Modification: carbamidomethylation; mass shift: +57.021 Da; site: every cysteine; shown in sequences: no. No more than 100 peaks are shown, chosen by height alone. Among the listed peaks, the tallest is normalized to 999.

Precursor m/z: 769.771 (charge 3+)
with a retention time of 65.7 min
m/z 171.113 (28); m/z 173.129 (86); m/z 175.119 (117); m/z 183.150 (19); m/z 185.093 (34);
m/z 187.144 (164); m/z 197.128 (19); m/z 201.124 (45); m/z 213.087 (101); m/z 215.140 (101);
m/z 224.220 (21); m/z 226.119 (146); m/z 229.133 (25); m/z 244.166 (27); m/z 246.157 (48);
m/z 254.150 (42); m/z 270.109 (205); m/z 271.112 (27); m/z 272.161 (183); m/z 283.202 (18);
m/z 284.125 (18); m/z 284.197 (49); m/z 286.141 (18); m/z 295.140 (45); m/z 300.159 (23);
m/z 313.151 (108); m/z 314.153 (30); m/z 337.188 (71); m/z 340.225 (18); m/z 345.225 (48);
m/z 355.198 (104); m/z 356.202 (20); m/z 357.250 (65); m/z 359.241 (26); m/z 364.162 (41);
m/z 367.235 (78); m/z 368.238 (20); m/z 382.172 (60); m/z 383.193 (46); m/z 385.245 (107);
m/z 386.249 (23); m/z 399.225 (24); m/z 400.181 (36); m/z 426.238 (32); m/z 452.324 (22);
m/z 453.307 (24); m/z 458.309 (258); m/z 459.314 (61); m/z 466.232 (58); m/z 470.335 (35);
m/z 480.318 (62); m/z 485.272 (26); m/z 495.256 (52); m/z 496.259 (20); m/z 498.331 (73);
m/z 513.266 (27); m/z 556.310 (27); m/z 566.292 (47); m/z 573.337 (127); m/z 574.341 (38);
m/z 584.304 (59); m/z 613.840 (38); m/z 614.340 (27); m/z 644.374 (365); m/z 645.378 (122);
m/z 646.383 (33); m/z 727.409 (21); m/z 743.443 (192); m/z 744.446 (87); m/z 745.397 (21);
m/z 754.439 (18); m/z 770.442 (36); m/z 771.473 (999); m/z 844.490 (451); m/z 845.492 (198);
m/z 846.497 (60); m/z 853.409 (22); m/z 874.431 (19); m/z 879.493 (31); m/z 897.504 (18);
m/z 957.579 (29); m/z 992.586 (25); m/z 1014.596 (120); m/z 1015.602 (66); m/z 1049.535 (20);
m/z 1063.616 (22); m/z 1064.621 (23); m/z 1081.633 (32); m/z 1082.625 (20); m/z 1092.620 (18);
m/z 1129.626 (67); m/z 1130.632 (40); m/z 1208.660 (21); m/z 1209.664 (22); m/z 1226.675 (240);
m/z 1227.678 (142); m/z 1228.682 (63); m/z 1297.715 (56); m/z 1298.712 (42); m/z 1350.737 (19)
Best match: TLGLLPQSSIAPDGITVADLVAR (high, 99%)
PTMs: none | Molecular formula: C102H175N27O33 | Theoretical neutral mass: 2306.2846 Da | Matched intensity: 75% | Protein's organism: Streptomyces peucetius
Peak annotations: 171.113 int. LG, 173.129 int. SI-CO, 175.119 y1, 185.093 int. PD-CO, 187.144 a2, 197.128 b2-H2O, 201.124 int. SI, 213.087 int. PD, 215.140 b2, 226.119 int. PQ, 229.133 y2-NH3, 244.166 a3, 246.157 y2, 254.150 b3-H2O, 270.109 int. PDG, 271.112 int. PDG+i, 272.161 b3, 284.125 int. APD, 284.197 int. LGL, 286.141 int. DGI, 295.140 int. PQS-H2O, 300.159 int. ADL, 313.151 int. PQS, 314.153 int. PQS+i, 345.225 y3, 357.250 a4, 367.235 b4-H2O, 368.238 b4-H2O+i, 383.193 int. PDGI, 385.245 b4, 386.249 b4+i, 399.225 int. VADL, 400.181 int. PQSS, 426.238 int. LPQS, 458.309 y4, 459.314 y4+i, 470.335 a5, 480.318 b5-H2O, 498.331 b5, 513.266 int. PQSSI, 556.310 y5-NH3, 573.337 y5, 574.341 y5+i, 584.304 int. PQSSIA, 613.840 y12²⁺, 614.340 y12²⁺+i, 644.374 y6, 645.378 y6+i, 646.383 y6+2i, 743.443 y7, 744.446 y7+i, 844.490 y8, 845.492 y8+i, 846.497 y8+2i, 879.493 b9-H2O, 897.504 b9, 957.579 y9, 992.586 b10-H2O, 1014.596 y10, 1015.602 y10+i, 1063.616 b11-H2O, 1064.621 b11-H2O+i, 1081.633 b11, 1129.626 y11, 1130.632 y11+i, 1208.660 y12-H2O, 1209.664 y12-H2O+i, 1226.675 y12, 1227.678 y12+i, 1228.682 y12+2i, 1297.715 y13, 1298.712 y13+i, 1350.737 b14

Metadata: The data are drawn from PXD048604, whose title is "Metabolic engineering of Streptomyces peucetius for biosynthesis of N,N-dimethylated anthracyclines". Source species: Streptomyces peucetius subsp. caesius. enzyme=trypsin. Spectra from Q Exactive HF, fragmentation method HCD.